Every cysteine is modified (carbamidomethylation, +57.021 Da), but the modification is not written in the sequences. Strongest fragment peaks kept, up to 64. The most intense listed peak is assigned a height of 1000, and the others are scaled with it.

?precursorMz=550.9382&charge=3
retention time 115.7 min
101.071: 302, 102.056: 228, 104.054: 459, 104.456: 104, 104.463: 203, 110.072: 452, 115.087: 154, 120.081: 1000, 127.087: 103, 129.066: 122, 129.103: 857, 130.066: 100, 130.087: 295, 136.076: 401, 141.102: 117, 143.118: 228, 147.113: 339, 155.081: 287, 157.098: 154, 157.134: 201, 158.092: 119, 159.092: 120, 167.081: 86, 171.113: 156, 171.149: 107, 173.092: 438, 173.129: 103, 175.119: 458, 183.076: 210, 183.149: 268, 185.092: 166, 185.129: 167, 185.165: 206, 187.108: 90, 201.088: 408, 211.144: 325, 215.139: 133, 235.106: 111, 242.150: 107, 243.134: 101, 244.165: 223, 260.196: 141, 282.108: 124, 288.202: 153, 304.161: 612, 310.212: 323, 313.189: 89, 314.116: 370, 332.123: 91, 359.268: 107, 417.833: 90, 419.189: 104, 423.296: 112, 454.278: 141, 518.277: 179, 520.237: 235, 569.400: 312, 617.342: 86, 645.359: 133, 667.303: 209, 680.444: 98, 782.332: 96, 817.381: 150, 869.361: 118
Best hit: EALKGVSPSDFTDER (confidence 99%)
Mods: none
Chemical formula: C70H111N19O27
Theoretical neutral mass: 1649.7897 Da
Share of listed intensity explained: 30%
Protein's organism: Bordetella bronchiseptica
Precursor neutral mass: 1649.793 Da
Residues whose order the peaks leave open: E1-A2, L3-P8
Fragment ions: 102.056 is a(1), 120.081 is F immonium, 158.092 is y(1)-NH3, 173.092 is a(2), 175.119 is y(1), 183.076 is b(2)-H2O, 201.088 is b(2), 304.161 is y(2), 419.189 is y(3), 520.237 is y(4), 667.303 is y(5), 782.332 is y(6), 869.361 is y(7)

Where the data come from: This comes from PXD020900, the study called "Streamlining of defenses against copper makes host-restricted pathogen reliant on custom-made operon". Origin (species): Bordetella bronchiseptica. Sample details: material: cells; medium: Stainer-Scholte medium. Digestion was done with trypsin. MS/MS acquired on Q Exactive.